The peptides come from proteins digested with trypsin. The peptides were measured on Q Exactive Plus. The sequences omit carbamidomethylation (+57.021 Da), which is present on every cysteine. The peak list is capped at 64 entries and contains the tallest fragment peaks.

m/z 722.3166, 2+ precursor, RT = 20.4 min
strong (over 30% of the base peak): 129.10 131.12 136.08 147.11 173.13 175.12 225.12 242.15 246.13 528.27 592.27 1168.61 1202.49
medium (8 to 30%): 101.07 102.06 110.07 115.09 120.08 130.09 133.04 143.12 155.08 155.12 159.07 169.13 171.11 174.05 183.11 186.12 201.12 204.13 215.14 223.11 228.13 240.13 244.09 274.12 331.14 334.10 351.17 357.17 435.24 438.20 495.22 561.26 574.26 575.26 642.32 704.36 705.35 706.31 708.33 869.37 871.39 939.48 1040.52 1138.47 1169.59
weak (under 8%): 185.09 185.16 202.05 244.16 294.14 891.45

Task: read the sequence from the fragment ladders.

The neutral mass calculated from the precursor m/z 722.3166 and charge 2+ is 1442.619 Da.

y series, C-terminal end first, starting from the mass of water plus a proton (19.018):
y1 147.11: +128.09 = K
y2 204.13: +57.02 = G
y3 351.17: +147.04 = M(+15.99)
y4 438.20: +87.03 = S
y5 495.22: +57.02 = G
y6 592.27: +97.05 = P
y7 706.31: +114.04 = N
y8 869.37: +163.06 = Y
Last y -> MH+ (whole peptide): 574.26 = an unresolved gap

b series (read from the N-terminus; start 1.007, a proton):
b2 242.15: +241.14 = a gap that may be L/I + Q (this step gives no order)
b3 357.17: +115.02 = D
b ion 575.26: +218.09 = a gap that may be A + F, or A + M(+15.99), or M + S (this step gives no order)

Putting the steps together: (241.14 Da)D(218.09 Da)YNPGSM[Oxidation]GK. This is not a full sequence.

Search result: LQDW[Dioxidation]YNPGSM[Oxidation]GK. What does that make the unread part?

The gap of 241.14 is LQ, calculated 241.143.
The gap of 218.09 is W[Dioxidation], calculated 218.069.
Total: 1442.614 Da calculated, 1442.619 Da from the precursor.

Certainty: 90%
Ions assigned:
147.11  y1 +K
204.13  y2 +G
351.17  y3 +M[Oxidation]
438.20  y4 +S
495.22  y5 +G
592.27  y6 +P
706.31  y7 +N
869.37  y8 +Y
1202.49  y10 +DW[Dioxidation]
242.15  b2 +LQ
357.17  b3 +D
575.26  b4 +W[Dioxidation]
129.10  y1-H2O
130.09  y1-NH3
186.12  y2-H2O
528.27  y6-CH4SO
574.26  y6-H2O
1138.47  y10-CH4SO
225.12  b2-NH3
101.07  immonium Q
136.08  immonium Y